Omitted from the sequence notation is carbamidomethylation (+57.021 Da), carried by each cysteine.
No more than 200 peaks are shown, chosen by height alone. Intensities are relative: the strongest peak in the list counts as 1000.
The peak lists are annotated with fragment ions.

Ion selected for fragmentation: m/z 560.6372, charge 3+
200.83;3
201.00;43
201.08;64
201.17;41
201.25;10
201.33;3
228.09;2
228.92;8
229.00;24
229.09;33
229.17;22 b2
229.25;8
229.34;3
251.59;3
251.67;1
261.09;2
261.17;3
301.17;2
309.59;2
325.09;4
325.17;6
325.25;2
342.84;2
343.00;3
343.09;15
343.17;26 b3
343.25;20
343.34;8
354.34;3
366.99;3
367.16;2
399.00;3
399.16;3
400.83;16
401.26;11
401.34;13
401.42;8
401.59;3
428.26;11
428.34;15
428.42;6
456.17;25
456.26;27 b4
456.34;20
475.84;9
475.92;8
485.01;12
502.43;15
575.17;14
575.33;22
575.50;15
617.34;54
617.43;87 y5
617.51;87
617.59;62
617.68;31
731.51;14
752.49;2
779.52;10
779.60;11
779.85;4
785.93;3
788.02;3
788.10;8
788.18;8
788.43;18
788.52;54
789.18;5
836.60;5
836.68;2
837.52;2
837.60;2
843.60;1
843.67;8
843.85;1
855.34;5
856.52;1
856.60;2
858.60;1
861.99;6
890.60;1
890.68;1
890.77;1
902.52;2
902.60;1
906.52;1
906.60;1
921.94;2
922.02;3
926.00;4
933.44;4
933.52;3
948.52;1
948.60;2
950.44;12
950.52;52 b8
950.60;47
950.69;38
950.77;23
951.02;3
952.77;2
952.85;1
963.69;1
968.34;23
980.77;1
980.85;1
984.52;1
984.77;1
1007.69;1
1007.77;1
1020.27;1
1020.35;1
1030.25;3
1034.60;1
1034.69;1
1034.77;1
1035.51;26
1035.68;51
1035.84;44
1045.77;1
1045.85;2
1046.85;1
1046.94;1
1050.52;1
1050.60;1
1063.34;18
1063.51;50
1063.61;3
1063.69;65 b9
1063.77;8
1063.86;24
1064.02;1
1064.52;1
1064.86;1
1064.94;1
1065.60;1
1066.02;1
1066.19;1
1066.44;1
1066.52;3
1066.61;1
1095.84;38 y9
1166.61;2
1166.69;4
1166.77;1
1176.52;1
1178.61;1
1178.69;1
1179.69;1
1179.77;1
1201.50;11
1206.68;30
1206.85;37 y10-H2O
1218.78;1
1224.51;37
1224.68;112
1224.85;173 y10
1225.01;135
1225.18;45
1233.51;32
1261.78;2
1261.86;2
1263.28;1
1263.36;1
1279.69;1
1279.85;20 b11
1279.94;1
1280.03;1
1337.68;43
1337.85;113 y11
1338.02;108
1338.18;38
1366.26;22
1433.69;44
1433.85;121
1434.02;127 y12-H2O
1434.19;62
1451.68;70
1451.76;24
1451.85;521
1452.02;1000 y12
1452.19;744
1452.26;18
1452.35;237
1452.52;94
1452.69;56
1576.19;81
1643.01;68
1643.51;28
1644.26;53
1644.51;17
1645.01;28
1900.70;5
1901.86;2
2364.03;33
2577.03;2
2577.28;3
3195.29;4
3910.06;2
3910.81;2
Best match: DINIEDHLIDTILR
Confidence: probable, 90%
Chemical formula: C73H122N20O25
Monoisotopic mass: 1678.8890 Da
Precursor mass error: +0.5 ppm
Explained intensity: 29%
Bond coverage: 7 of 13
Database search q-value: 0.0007
Source protein: OB-fold nucleic acid binding domain protein (TS59_0545, A0AAE2EI10)
Residues: 6-19
Order not fixed by the main ion series: D1-I2, D6-L8, D10-T11, I12-R14

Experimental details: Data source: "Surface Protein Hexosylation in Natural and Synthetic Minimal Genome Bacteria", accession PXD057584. Species listed for the study: Mycoplasmoides genitalium G37 and Mycoplasma mycoides subsp. capri str. GM12. The study tests whether the surface protein hexosylation system, which uses hexoses cleaved from exogenous oligosaccharides, is conserved in minimal-genome mycoplasmas, including the synthetic minimal bacterium JCVI-Syn3A. Membrane-enriched proteins were digested and analysed by LC-MS/MS to find hexosylated peptides and sites. Stationary-phase cells grown in SP4 with maltose, PBS-washed, osmotically lysed, membranes pelleted at 36,000 x g; Rapigest, reduction/alkylation, trypsin/Lys-C digest, C18 cleanup; nanoLC C18 on Orbitrap Velos Pro, top-18 CID DDA. Recorded for this sample: strain: JCVI-Syn3A; material: membrane-enriched cell fraction; genotype: synthetic minimal genome; medium: SP4 medium with 3 mg/mL maltose; time: stationary phase; extract: trypsin/Lys-C digest, C18 cleanup. enzyme=trypsin. The data come from LTQ Orbitrap Velos Pro. Fragment m/z values are accurate only to about 0.5.